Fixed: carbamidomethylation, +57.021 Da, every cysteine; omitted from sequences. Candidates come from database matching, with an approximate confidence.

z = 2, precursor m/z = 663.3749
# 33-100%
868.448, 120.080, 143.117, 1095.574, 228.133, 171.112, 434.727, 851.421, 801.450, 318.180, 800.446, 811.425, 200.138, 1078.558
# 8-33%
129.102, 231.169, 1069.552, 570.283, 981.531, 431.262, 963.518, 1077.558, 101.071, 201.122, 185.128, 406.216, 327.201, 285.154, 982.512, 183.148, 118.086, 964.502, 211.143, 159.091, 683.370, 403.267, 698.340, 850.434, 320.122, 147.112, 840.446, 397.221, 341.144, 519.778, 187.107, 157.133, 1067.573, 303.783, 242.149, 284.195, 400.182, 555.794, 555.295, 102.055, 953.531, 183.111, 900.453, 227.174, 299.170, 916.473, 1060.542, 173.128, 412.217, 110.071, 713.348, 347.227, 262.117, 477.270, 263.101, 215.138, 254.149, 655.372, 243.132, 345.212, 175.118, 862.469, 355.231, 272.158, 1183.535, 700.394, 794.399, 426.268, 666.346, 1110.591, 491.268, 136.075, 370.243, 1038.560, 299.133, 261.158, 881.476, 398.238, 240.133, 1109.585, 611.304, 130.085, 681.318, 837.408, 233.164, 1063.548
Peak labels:
118.086,y1
231.169,y2
345.212,y4
211.143,b2
412.217,b4
570.283,b6
683.370,b7
811.425,b8
868.448,b9
981.531,b10
1038.560,b11
1095.574,b12
327.201,y4-H2O
666.346,b7-NH3
794.399,b8-NH3
850.434,b9-H2O
851.421,b9-NH3
963.518,b10-H2O
964.502,b10-NH3
1077.558,b12-H2O
183.148,a2
655.372,a7
953.531,a10
1067.573,a12
228.133,internal GIG
254.149,internal TGL-H2O
272.158,internal TGL
285.154,internal GIGG
299.133,internal PSN
299.170,internal GLQ
400.182,internal PSNT
101.071,immonium Q
Ranking:
#1 LPSNTGLQGIGGIV [highly likely]
#2 PLSNTGLQGIGGIV [less likely]
The order of two neighbouring residues is in doubt.
Modifications: none
Share of listed intensity explained: 38%
Bond coverage: 10 of 13
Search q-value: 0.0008
From protein: Neurotrypsin-like (LOC116287824, A0A6P8H497)
Position in protein: 146-159
Order not shown by the fragments: L1-P2, S3-N4, T5-G6

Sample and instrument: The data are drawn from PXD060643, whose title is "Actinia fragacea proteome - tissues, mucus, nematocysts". Sample organism: Actinia fragacea. The sample: extract: SDT buffer protein extract, trypsin digest. enzyme=trypsin. How were the spectra acquired? On Q Exactive HF, using HCD.